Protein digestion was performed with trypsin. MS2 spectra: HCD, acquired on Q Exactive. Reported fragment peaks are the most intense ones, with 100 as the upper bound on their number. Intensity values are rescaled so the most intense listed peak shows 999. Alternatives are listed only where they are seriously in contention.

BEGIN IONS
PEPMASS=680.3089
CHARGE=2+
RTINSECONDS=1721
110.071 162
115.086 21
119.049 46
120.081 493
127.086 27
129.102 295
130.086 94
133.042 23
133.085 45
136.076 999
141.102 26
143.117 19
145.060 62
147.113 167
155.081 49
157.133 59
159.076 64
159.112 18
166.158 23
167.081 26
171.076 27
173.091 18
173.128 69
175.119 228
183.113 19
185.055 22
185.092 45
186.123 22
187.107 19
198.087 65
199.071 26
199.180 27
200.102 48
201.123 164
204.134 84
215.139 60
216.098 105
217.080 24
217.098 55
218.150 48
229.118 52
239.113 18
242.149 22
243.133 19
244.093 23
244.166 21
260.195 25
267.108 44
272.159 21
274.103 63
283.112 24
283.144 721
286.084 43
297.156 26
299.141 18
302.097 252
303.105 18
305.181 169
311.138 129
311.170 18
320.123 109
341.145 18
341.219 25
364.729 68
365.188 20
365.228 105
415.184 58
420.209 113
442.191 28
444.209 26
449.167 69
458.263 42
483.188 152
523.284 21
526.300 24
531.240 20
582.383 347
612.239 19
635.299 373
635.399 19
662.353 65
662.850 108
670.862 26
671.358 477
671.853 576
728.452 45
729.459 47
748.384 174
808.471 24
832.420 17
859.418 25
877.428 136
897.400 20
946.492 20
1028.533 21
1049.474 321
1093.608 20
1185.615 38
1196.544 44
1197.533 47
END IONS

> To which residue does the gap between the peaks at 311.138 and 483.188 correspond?
The step is 172.050; aspartate (D) with carbamidomethylation has residue mass 172.048 and matches it.

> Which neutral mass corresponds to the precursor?
1358.603 Da, where the mass equals 2 times (m/z − 1.00728).

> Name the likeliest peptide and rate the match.
YFD[Carbamidomethyl]EISQDTGK, 90%

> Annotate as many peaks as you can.
immonium F = 120.081, y1-H2O = 129.102, y1-NH3 = 130.086, immonium Y = 136.076, y1 = 147.113, TG internal = 159.076, IS-CO internal = 173.128, IS-H2O internal = 183.113, y2-H2O = 186.123, y2-NH3 = 187.107, SQ-H2O internal = 198.087, DT-H2O internal = 199.071, IS internal = 201.123, y2 = 204.134, EI-CO internal = 215.139, SQ internal = 216.098, DT internal = 217.080, EI internal = 243.133, QD internal = 244.093, DTG internal = 274.103, a2 = 283.144, D[Carbamidomethyl]E internal = 302.097, y3 = 305.181, b2 = 311.138, FD[Carbamidomethyl] internal = 320.123, D[Carbamidomethyl]EI internal = 415.184, y4 = 420.209, ISQD internal = 444.209, FD[Carbamidomethyl]E internal = 449.167, b3 = 483.188, y5-NH3 = 531.240, y6 = 635.299, y7 = 748.384, y8-H2O = 859.418, y8 = 877.428, y9 = 1049.474, y10 = 1196.544

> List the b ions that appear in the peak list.
b2 and b3.

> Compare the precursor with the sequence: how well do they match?
The computed m/z is 680.3068; the error is therefore +3.1 ppm.

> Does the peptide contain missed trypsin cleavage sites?
Missed sites: 0.